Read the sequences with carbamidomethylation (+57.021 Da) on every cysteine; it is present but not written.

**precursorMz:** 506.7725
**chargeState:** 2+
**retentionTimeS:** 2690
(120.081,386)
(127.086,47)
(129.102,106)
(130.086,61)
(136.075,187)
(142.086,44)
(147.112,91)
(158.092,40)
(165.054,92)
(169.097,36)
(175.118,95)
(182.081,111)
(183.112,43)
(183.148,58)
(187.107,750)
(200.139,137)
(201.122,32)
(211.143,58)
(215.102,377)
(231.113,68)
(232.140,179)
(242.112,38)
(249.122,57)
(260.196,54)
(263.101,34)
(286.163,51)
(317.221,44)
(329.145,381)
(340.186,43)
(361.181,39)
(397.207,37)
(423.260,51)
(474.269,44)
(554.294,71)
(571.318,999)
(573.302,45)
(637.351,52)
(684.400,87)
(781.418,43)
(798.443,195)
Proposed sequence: DVNIPLEGR
Confidence in the match: secure
Chemical formula: C43H73N13O15; Calculated monoisotopic mass: 1011.5349 Da; Precursor mass error: -4.4 ppm; Matched intensity: 65%; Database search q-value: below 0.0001; Precursor neutral mass: 1011.530 Da; Order taken from the database: D1-V2
Fragment assignments:
- 175.118: y1
- 232.140: y2
- 361.181: y3
- 474.269: y4
- 571.318: y5
- 286.163: y5++
- 684.400: y6
- 798.443: y7
- 215.102: b2
- 329.145: b3
- 158.092: y1-NH3
- 554.294: y5-NH3
- 187.107: a2
- 183.148: int(IP-CO)
- 211.143: int(IP)
- 340.186: int(PLE)
- 397.207: int(PLEG)

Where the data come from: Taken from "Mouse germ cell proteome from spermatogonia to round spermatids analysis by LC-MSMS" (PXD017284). Sample from Mus musculus. Sample conditions: material: male germ cells; fraction: fraction 1. Enzyme: trypsin. Instrument and fragmentation method: Q Exactive HF, HCD.